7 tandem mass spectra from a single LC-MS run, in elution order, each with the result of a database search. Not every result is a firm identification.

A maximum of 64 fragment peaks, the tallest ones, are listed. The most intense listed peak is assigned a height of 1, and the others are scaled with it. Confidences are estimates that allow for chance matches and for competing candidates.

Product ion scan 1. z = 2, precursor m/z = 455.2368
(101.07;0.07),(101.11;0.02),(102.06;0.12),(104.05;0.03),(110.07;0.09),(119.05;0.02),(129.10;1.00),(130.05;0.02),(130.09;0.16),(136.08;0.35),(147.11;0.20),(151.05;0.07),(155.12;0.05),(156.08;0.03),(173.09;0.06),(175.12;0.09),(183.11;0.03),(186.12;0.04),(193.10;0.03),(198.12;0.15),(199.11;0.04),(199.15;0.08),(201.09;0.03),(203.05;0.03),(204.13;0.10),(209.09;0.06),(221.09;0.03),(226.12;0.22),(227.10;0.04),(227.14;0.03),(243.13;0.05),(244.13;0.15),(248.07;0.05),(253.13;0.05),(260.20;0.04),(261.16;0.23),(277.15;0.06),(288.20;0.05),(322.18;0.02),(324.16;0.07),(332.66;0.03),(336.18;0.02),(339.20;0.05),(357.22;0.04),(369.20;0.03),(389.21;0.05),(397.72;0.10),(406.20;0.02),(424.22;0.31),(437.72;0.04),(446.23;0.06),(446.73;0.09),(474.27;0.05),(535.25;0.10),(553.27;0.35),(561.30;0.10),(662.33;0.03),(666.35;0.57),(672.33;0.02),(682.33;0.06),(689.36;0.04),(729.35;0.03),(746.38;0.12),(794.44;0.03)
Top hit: N[+0.9840]KLEYGGK
Chance of being right: 99%
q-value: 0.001
Annotation:
(101.07;0.07) <?>,(101.11;0.02) <immonium K>,(102.06;0.12) <immonium E>,(104.05;0.03) <?>,(110.07;0.09) <?>,(119.05;0.02) <?>,(129.10;1.00) <y1-H2O>,(130.05;0.02) <?>,(130.09;0.16) <y1-NH3>,(136.08;0.35) <immonium Y>,(147.11;0.20) <y1>,(151.05;0.07) <?>,(155.12;0.05) <?>,(156.08;0.03) <?>,(173.09;0.06) <?>,(175.12;0.09) <?>,(183.11;0.03) <?>,(186.12;0.04) <y2-H2O>,(193.10;0.03) <int. YG-CO>,(198.12;0.15) <?>,(199.11;0.04) <?>,(199.15;0.08) <?>,(201.09;0.03) <?>,(203.05;0.03) <?>,(204.13;0.10) <y2>,(209.09;0.06) <?>,(221.09;0.03) <int. YG>,(226.12;0.22) <b2-H2O>,(227.10;0.04) <b2-NH3>,(227.14;0.03) <?>,(243.13;0.05) <int. LE>,(244.13;0.15) <b2>,(248.07;0.05) <?>,(253.13;0.05) <?>,(260.20;0.04) <?>,(261.16;0.23) <y3>,(277.15;0.06) <?>,(288.20;0.05) <?>,(322.18;0.02) <?>,(324.16;0.07) <?>,(332.66;0.03) <?>,(336.18;0.02) <?>,(339.20;0.05) <b3-H2O>,(357.22;0.04) <?>,(369.20;0.03) <?>,(389.21;0.05) <y7-NH3^2>,(397.72;0.10) <y7^2>,(406.20;0.02) <int. LEY>,(424.22;0.31) <y4>,(437.72;0.04) <?>,(446.23;0.06) <precursor-H2O^2>,(446.73;0.09) <precursor-NH3^2>,(474.27;0.05) <?>,(535.25;0.10) <y5-H2O>,(553.27;0.35) <?>,(561.30;0.10) <?>,(662.33;0.03) <?>,(666.35;0.57) <y6>,(672.33;0.02) <?>,(682.33;0.06) <?>,(689.36;0.04) <?>,(729.35;0.03) <?>,(746.38;0.12) <?>,(794.44;0.03) <y7>

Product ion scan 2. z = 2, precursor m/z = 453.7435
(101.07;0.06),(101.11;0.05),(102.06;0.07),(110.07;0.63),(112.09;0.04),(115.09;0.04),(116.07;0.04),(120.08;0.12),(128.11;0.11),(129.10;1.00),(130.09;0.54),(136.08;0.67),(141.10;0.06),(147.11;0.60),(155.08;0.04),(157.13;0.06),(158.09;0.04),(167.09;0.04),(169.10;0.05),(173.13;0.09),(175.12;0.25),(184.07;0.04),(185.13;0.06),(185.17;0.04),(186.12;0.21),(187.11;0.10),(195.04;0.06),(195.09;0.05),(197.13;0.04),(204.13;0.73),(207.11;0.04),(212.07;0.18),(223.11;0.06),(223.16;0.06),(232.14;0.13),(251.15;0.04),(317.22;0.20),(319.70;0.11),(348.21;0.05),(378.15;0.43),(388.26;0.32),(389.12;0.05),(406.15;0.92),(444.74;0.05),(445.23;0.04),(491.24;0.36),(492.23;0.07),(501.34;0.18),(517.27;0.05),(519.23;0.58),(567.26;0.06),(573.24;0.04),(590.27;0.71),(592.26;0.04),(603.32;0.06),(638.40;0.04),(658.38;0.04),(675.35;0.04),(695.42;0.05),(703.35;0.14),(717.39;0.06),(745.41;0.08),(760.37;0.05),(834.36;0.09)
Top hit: NN[-17.0265]GHIALGK
Chance of being right: 35%
Other candidates: N[-17.0265]NGHIALGK (35%)
Annotation (top candidate):
(101.07;0.06) <?>,(101.11;0.05) <immonium K>,(102.06;0.07) <?>,(110.07;0.63) <immonium H>,(112.09;0.04) <?>,(115.09;0.04) <?>,(116.07;0.04) <?>,(120.08;0.12) <?>,(128.11;0.11) <?>,(129.10;1.00) <y1-H2O>,(130.09;0.54) <y1-NH3>,(136.08;0.67) <?>,(141.10;0.06) <?>,(147.11;0.60) <y1>,(155.08;0.04) <?>,(157.13;0.06) <int. IA-CO>,(158.09;0.04) <?>,(167.09;0.04) <int. GH-CO>,(169.10;0.05) <?>,(173.13;0.09) <?>,(175.12;0.25) <?>,(184.07;0.04) <a2>,(185.13;0.06) <int. IA>,(185.17;0.04) <?>,(186.12;0.21) <y2-H2O>,(187.11;0.10) <y2-NH3>,(195.04;0.06) <b2-NH3>,(195.09;0.05) <int. GH>,(197.13;0.04) <?>,(204.13;0.73) <y2>,(207.11;0.04) <?>,(212.07;0.18) <b2>,(223.11;0.06) <?>,(223.16;0.06) <int. HI-CO>,(232.14;0.13) <?>,(251.15;0.04) <int. HI>,(317.22;0.20) <y3>,(319.70;0.11) <y6^2>,(348.21;0.05) <y7^2>,(378.15;0.43) <a4>,(388.26;0.32) <y4>,(389.12;0.05) <b4-NH3>,(406.15;0.92) <b4>,(444.74;0.05) <precursor-H2O^2>,(445.23;0.04) <precursor-NH3^2>,(491.24;0.36) <a5>,(492.23;0.07) <?>,(501.34;0.18) <y5>,(517.27;0.05) <?>,(519.23;0.58) <b5>,(567.26;0.06) <?>,(573.24;0.04) <b6-NH3>,(590.27;0.71) <b6>,(592.26;0.04) <?>,(603.32;0.06) <?>,(638.40;0.04) <y6>,(658.38;0.04) <?>,(675.35;0.04) <?>,(695.42;0.05) <y7>,(703.35;0.14) <b7>,(717.39;0.06) <?>,(745.41;0.08) <?>,(760.37;0.05) <b8>,(834.36;0.09) <?>

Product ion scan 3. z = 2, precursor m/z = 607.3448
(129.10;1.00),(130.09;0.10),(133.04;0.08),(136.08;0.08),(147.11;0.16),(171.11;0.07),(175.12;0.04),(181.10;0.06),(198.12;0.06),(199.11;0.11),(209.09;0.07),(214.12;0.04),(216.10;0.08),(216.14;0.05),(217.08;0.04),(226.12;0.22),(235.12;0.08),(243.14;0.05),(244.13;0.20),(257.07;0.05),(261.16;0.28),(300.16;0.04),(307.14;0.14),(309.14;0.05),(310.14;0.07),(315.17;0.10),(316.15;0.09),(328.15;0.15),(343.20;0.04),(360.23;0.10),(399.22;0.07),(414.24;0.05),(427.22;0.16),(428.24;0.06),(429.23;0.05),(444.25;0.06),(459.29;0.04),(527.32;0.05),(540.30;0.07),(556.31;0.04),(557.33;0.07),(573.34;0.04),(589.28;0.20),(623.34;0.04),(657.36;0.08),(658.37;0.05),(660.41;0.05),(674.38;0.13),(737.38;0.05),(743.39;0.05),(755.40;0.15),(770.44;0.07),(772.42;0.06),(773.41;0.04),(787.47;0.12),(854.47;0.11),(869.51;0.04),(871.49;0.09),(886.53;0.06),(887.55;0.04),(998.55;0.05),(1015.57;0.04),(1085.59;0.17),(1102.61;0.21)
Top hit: none found

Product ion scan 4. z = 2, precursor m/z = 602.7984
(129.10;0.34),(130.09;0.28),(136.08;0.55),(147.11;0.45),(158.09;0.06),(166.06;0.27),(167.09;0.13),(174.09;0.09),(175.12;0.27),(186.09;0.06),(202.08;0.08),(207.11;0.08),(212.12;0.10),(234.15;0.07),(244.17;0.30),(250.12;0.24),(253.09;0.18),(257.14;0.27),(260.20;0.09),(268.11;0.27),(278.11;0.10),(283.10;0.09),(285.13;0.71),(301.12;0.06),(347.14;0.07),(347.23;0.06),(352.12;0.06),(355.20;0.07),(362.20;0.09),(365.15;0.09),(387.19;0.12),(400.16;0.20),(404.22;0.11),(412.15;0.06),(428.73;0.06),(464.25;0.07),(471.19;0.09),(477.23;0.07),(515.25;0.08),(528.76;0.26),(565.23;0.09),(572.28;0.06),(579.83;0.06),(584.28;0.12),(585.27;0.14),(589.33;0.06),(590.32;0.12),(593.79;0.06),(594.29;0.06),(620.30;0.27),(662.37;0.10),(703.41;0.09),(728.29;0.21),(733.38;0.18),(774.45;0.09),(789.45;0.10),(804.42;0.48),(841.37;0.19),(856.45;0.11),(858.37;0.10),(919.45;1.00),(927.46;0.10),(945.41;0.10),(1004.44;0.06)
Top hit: NYAH[+57.0215]SLDSIK
Chance of being right: 90%
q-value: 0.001
Annotation:
(129.10;0.34) <y1-H2O>,(130.09;0.28) <y1-NH3>,(136.08;0.55) <immonium Y>,(147.11;0.45) <y1>,(158.09;0.06) <?>,(166.06;0.27) <?>,(167.09;0.13) <?>,(174.09;0.09) <?>,(175.12;0.27) <?>,(186.09;0.06) <?>,(202.08;0.08) <?>,(207.11;0.08) <?>,(212.12;0.10) <?>,(234.15;0.07) <?>,(244.17;0.30) <?>,(250.12;0.24) <a2>,(253.09;0.18) <?>,(257.14;0.27) <?>,(260.20;0.09) <y2>,(268.11;0.27) <?>,(278.11;0.10) <b2>,(283.10;0.09) <?>,(285.13;0.71) <?>,(301.12;0.06) <?>,(347.14;0.07) <?>,(347.23;0.06) <y3>,(352.12;0.06) <?>,(355.20;0.07) <?>,(362.20;0.09) <?>,(365.15;0.09) <?>,(387.19;0.12) <?>,(400.16;0.20) <?>,(404.22;0.11) <?>,(412.15;0.06) <?>,(428.73;0.06) <y7^2>,(464.25;0.07) <y8^2>,(471.19;0.09) <?>,(477.23;0.07) <?>,(515.25;0.08) <?>,(528.76;0.26) <?>,(565.23;0.09) <?>,(572.28;0.06) <?>,(579.83;0.06) <?>,(584.28;0.12) <?>,(585.27;0.14) <?>,(589.33;0.06) <?>,(590.32;0.12) <?>,(593.79;0.06) <?>,(594.29;0.06) <precursor-NH3^2>,(620.30;0.27) <?>,(662.37;0.10) <y6>,(703.41;0.09) <?>,(728.29;0.21) <?>,(733.38;0.18) <?>,(774.45;0.09) <?>,(789.45;0.10) <?>,(804.42;0.48) <?>,(841.37;0.19) <?>,(856.45;0.11) <y7>,(858.37;0.10) <b7>,(919.45;1.00) <?>,(927.46;0.10) <?>,(945.41;0.10) <b8>,(1004.44;0.06) <?>

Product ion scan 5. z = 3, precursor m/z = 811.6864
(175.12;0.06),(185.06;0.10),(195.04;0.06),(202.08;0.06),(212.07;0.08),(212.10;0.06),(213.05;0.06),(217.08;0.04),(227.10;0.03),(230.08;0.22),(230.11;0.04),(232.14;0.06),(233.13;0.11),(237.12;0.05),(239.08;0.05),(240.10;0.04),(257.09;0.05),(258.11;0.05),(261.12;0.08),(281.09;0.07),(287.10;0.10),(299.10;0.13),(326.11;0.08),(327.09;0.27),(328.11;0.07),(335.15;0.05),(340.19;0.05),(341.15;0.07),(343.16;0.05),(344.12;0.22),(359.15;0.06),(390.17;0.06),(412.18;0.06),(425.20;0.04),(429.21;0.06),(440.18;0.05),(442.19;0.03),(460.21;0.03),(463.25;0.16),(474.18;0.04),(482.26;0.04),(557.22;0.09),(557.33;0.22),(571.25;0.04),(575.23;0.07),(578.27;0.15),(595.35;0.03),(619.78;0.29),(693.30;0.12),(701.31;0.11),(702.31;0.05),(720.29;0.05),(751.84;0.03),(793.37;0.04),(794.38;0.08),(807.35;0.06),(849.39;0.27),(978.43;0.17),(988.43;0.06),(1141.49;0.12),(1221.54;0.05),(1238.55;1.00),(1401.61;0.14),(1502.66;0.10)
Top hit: DNGGIDTEQTYPYEGVDDKC[+57.0215]R picked at isotope +1
Chance of being right: 99%
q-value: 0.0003
Source protein: Fibroinase (Q6T9Z7)
Species: Bombyx mori
Annotation:
(175.12;0.06) <y1>,(185.06;0.10) <?>,(195.04;0.06) <?>,(202.08;0.06) <a2>,(212.07;0.08) <b2-H2O>,(212.10;0.06) <int. QT-H2O>,(213.05;0.06) <b2-NH3>,(217.08;0.04) <int. DT>,(227.10;0.03) <?>,(230.08;0.22) <b2>,(230.11;0.04) <int. QT>,(232.14;0.06) <?>,(233.13;0.11) <int. YP-CO>,(237.12;0.05) <?>,(239.08;0.05) <?>,(240.10;0.04) <int. EQ-H2O>,(257.09;0.05) <?>,(258.11;0.05) <int. EQ>,(261.12;0.08) <int. YP>,(281.09;0.07) <?>,(287.10;0.10) <b3>,(299.10;0.13) <?>,(326.11;0.08) <b4-H2O>,(327.09;0.27) <b4-NH3>,(328.11;0.07) <?>,(335.15;0.05) <y2>,(340.19;0.05) <?>,(341.15;0.07) <int. TEQ-H2O>,(343.16;0.05) <int. GGID>,(344.12;0.22) <b4>,(359.15;0.06) <int. TEQ>,(390.17;0.06) <int. PYE>,(412.18;0.06) <?>,(425.20;0.04) <y7^2>,(429.21;0.06) <?>,(440.18;0.05) <b5-NH3>,(442.19;0.03) <?>,(460.21;0.03) <int. TEQT>,(463.25;0.16) <y3>,(474.18;0.04) <int. DTEQ>,(482.26;0.04) <?>,(557.22;0.09) <?>,(557.33;0.22) <?>,(571.25;0.04) <y9^2>,(575.23;0.07) <?>,(578.27;0.15) <y4>,(595.35;0.03) <?>,(619.78;0.29) <y10^2>,(693.30;0.12) <y5>,(701.31;0.11) <y11^2>,(702.31;0.05) <?>,(720.29;0.05) <?>,(751.84;0.03) <y12^2>,(793.37;0.04) <?>,(794.38;0.08) <?>,(807.35;0.06) <y13-NH3^2>,(849.39;0.27) <y7>,(978.43;0.17) <y8>,(988.43;0.06) <y16^2>,(1141.49;0.12) <y9>,(1221.54;0.05) <y10-NH3>,(1238.55;1.00) <y10>,(1401.61;0.14) <y11>,(1502.66;0.10) <y12>

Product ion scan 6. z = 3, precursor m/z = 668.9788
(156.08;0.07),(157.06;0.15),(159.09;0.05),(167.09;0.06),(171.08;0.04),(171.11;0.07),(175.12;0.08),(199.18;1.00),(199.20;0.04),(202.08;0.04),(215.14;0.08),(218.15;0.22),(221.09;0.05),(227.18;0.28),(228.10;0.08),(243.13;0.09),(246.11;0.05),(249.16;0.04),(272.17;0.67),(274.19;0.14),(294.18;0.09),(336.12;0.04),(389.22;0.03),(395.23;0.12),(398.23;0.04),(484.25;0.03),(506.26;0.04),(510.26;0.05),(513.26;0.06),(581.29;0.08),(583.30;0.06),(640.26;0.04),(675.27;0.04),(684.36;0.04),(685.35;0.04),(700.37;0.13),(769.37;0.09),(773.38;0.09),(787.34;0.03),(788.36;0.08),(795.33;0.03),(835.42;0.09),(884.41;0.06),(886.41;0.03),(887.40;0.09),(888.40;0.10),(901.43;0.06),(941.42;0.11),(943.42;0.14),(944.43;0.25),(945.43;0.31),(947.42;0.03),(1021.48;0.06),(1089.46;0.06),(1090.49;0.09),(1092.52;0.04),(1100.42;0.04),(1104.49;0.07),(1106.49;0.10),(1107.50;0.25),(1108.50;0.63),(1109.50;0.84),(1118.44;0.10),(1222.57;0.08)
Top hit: [+57.0215]-GSSDDRIIYGDSTADTFK
Chance of being right: 35%
Annotation:
(156.08;0.07) <?>,(157.06;0.15) <?>,(159.09;0.05) <?>,(167.09;0.06) <?>,(171.08;0.04) <?>,(171.11;0.07) <?>,(175.12;0.08) <?>,(199.18;1.00) <?>,(199.20;0.04) <?>,(202.08;0.04) <b2>,(215.14;0.08) <?>,(218.15;0.22) <?>,(221.09;0.05) <?>,(227.18;0.28) <?>,(228.10;0.08) <?>,(243.13;0.09) <?>,(246.11;0.05) <?>,(249.16;0.04) <?>,(272.17;0.67) <?>,(274.19;0.14) <?>,(294.18;0.09) <y2>,(336.12;0.04) <?>,(389.22;0.03) <?>,(395.23;0.12) <y3>,(398.23;0.04) <?>,(484.25;0.03) <?>,(506.26;0.04) <?>,(510.26;0.05) <y4>,(513.26;0.06) <?>,(581.29;0.08) <y5>,(583.30;0.06) <?>,(640.26;0.04) <?>,(675.27;0.04) <b6>,(684.36;0.04) <?>,(685.35;0.04) <?>,(700.37;0.13) <?>,(769.37;0.09) <y7>,(773.38;0.09) <?>,(787.34;0.03) <?>,(788.36;0.08) <b7>,(795.33;0.03) <?>,(835.42;0.09) <?>,(884.41;0.06) <y8>,(886.41;0.03) <?>,(887.40;0.09) <?>,(888.40;0.10) <?>,(901.43;0.06) <b8>,(941.42;0.11) <y9>,(943.42;0.14) <?>,(944.43;0.25) <?>,(945.43;0.31) <?>,(947.42;0.03) <?>,(1021.48;0.06) <?>,(1089.46;0.06) <?>,(1090.49;0.09) <?>,(1092.52;0.04) <?>,(1100.42;0.04) <?>,(1104.49;0.07) <y10>,(1106.49;0.10) <?>,(1107.50;0.25) <?>,(1108.50;0.63) <?>,(1109.50;0.84) <?>,(1118.44;0.10) <?>,(1222.57;0.08) <?>

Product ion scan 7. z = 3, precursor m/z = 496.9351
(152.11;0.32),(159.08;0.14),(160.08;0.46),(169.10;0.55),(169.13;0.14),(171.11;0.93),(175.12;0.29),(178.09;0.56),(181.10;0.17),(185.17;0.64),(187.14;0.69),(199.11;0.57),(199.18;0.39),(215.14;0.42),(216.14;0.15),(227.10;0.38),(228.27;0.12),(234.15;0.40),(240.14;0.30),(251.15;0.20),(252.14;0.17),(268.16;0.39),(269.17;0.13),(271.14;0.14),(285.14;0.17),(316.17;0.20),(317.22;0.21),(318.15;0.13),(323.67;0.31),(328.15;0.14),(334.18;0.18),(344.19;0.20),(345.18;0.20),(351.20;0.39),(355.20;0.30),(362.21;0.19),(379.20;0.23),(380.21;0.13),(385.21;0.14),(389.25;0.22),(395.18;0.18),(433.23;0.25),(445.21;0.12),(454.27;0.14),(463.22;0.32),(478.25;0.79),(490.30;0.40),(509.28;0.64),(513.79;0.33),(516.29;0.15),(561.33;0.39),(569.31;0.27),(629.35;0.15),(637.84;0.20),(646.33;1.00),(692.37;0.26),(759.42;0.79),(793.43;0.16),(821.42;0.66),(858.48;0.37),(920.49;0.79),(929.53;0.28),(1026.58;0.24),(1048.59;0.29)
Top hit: [+42.0106]-YKEPAVIHFQSK
Chance of being right: 70%
Other candidates: YK[+42.0106]EPAVIHFQSK (20%)
Annotation (top candidate):
(152.11;0.32) <?>,(159.08;0.14) <b2-NH3^2>,(160.08;0.46) <?>,(169.10;0.55) <?>,(169.13;0.14) <?>,(171.11;0.93) <?>,(175.12;0.29) <?>,(178.09;0.56) <a1>,(181.10;0.17) <?>,(185.17;0.64) <?>,(187.14;0.69) <?>,(199.11;0.57) <?>,(199.18;0.39) <?>,(215.14;0.42) <?>,(216.14;0.15) <y2-H2O>,(227.10;0.38) <?>,(228.27;0.12) <?>,(234.15;0.40) <y2>,(240.14;0.30) <?>,(251.15;0.20) <?>,(252.14;0.17) <?>,(268.16;0.39) <?>,(269.17;0.13) <?>,(271.14;0.14) <?>,(285.14;0.17) <?>,(316.17;0.20) <b2-H2O>,(317.22;0.21) <?>,(318.15;0.13) <?>,(323.67;0.31) <y5^2>,(328.15;0.14) <?>,(334.18;0.18) <b2>,(344.19;0.20) <y3-H2O>,(345.18;0.20) <y3-NH3>,(351.20;0.39) <?>,(355.20;0.30) <int. KEP>,(362.21;0.19) <y3>,(379.20;0.23) <?>,(380.21;0.13) <y6^2>,(385.21;0.14) <?>,(389.25;0.22) <?>,(395.18;0.18) <?>,(433.23;0.25) <?>,(445.21;0.12) <b3-H2O>,(454.27;0.14) <?>,(463.22;0.32) <b3>,(478.25;0.79) <?>,(490.30;0.40) <?>,(509.28;0.64) <y4>,(513.79;0.33) <y9^2>,(516.29;0.15) <?>,(561.33;0.39) <?>,(569.31;0.27) <y10-H2O^2>,(629.35;0.15) <?>,(637.84;0.20) <?>,(646.33;1.00) <y5>,(692.37;0.26) <?>,(759.42;0.79) <y6>,(793.43;0.16) <?>,(821.42;0.66) <?>,(858.48;0.37) <y7>,(920.49;0.79) <?>,(929.53;0.28) <y8>,(1026.58;0.24) <y9>,(1048.59;0.29) <?>

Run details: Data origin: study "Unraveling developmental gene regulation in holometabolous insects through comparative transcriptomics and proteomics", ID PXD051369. The analysed material came from Bombyx mori. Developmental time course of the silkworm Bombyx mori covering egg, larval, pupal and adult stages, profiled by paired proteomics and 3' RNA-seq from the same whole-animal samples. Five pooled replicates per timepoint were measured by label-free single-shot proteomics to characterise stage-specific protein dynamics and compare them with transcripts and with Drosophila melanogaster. Sample conditions: material: whole animal; time: egg, freshly laid (white); stage: egg. Digest: trypsin. The measurements used Orbitrap Exploris 480 as the mass spectrometer and HCD for fragmentation.